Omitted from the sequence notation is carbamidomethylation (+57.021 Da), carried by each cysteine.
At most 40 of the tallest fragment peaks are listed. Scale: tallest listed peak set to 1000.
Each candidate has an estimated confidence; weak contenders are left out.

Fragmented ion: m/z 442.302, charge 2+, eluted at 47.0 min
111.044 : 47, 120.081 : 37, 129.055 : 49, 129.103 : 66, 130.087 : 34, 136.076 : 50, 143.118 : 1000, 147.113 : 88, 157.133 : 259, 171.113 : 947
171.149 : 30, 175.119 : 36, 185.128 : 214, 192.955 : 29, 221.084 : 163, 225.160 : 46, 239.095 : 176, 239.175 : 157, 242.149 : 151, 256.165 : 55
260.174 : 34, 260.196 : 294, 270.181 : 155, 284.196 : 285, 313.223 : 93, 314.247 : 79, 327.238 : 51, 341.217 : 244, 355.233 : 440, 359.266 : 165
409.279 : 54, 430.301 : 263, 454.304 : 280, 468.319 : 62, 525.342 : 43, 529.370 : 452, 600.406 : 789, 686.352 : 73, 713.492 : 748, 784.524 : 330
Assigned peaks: {"129.103": "y1-H2O", "130.087": "y1-NH3", "143.118": "a2", "147.113": "y1", "157.133": "int. AL-CO", "171.113": "b2", "185.128": "int. AL", "242.149": "int. AVA", "256.165": "int. ALA", "260.196": "y2", "270.181": "int. VAV", "284.196": "b3", "327.238": "a4", "341.217": "int. AVAV", "355.233": "b4", "359.266": "y3", "430.301": "y4", "454.304": "b5", "525.342": "b6", "529.370": "y5", "600.406": "y6", "713.492": "y7", "784.524": "y8"}
Peptide call: VALAVAVLK (99%)
Modified residues: none; Intensity explained: 86%; Protein: Paired immunoglobulin-like type 2 receptor beta (PILRB, Q9UKJ0); Location: 192-200; Observed mass: 882.589 Da; Order not shown by the fragments: none

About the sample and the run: This one is from Homo sapiens. Cleavage enzyme: trypsin. The peptide ions were fragmented by HCD.